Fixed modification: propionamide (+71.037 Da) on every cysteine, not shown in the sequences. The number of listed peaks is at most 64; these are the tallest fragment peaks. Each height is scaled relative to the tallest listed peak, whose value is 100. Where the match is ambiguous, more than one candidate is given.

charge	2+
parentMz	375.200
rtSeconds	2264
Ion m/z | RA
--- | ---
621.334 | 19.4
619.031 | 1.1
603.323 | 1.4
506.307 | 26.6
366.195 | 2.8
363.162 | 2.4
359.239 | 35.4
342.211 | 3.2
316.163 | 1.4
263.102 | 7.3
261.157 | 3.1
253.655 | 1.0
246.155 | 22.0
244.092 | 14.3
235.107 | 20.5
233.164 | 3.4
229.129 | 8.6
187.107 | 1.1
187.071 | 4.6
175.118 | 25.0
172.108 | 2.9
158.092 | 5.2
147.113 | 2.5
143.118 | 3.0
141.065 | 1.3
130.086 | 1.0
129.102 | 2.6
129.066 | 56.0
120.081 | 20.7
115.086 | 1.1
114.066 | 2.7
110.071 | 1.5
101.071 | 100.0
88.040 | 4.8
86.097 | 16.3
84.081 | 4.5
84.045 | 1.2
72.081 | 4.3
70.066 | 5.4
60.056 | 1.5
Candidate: GADFLAR (secure, 98%)
Modifications: none
Elemental formula: C33H52N10O10
Theoretical neutral mass: 748.3868 Da
Intensity explained: 91%
Precursor neutral mass: 748.385 Da
Residues whose order the peaks leave open: G1-A2
Assigned peaks: 101.071: a2, 129.066: b2, 359.239: y3, 506.307: y4, 175.118: y1, 246.155: y2, 120.081: imm F, 235.107: internal-DF-CO, 621.334: y5, 86.097: imm L/I, 244.092: b3, 229.129: y2-NH3, 263.102: internal-DF, 158.092: y1-NH3, 88.040: imm D, 187.071: internal-AD, 233.164: internal-FL-CO, 342.211: y3-NH3, 261.157: internal-FL, 366.195: precursor-H2O++, 603.323: y5-H2O, 253.655: y4++

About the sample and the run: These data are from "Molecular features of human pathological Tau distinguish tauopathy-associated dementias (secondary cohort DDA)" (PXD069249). Species sampled: Homo sapiens. Pathological Tau was isolated from post-mortem brain tissue of people with different tauopathies to find disease-specific molecular features. This subset compares progressive supranuclear palsy, corticobasal degeneration and Pick's disease in one brain region (Brodmann area 39). Sample conditions: material: brain tissue, Brodmann area 39; extract: sarkosyl-insoluble fraction; clinical group: progressive supranuclear palsy. enzyme=trypsin. The instrument was Q Exactive HF, and the fragmentation method was HCD.